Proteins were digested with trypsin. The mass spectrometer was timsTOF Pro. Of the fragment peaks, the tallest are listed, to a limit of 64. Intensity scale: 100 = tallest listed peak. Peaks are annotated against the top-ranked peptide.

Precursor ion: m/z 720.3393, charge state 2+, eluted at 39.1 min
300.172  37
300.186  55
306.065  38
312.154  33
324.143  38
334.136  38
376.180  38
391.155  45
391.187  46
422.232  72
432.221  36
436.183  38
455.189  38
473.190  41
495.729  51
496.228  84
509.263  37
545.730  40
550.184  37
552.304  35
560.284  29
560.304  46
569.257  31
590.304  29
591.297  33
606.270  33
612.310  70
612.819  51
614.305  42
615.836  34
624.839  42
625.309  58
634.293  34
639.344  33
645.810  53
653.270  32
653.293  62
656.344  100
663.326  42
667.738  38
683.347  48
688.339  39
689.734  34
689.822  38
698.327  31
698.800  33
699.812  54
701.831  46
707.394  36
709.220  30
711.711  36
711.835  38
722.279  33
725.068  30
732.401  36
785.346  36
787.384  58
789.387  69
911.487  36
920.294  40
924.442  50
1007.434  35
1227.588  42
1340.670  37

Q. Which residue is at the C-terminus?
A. It is lysine (K).

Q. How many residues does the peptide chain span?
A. It contains 11 residues.

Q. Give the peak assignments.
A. 312.154: b3-H2O | 422.232: y3 | 612.310: y9++ | 653.293: b5 | 656.344: y5 | 711.835: p-NH3++ | 787.384: y6 | 924.442: y7

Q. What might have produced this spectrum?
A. {"DTLWHMPHFQK": "99%"}

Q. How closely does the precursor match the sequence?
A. The calculated m/z equals 720.3481; accordingly, the error equals -12.2 ppm.

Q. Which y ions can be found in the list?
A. y3, y5, y6, y7 and y9.